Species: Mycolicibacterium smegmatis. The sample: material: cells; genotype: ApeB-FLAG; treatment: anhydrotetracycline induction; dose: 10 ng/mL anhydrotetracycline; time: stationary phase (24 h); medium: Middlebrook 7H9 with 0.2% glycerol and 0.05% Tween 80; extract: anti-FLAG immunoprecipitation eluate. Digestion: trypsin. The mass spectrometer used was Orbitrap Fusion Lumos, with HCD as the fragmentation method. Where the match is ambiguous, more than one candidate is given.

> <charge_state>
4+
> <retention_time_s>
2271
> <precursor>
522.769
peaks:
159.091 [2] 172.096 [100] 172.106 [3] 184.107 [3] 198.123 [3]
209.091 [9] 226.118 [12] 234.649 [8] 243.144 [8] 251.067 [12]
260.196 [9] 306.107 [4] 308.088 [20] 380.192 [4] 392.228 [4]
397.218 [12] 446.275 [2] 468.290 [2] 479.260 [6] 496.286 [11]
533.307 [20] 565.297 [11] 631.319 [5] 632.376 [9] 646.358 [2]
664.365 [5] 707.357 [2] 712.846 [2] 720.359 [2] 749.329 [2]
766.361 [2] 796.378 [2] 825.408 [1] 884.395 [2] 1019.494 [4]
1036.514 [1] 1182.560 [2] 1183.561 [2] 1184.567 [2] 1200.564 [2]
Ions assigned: no ion series assigned
Match: unknown
Precursor neutral mass: 2087.047 Da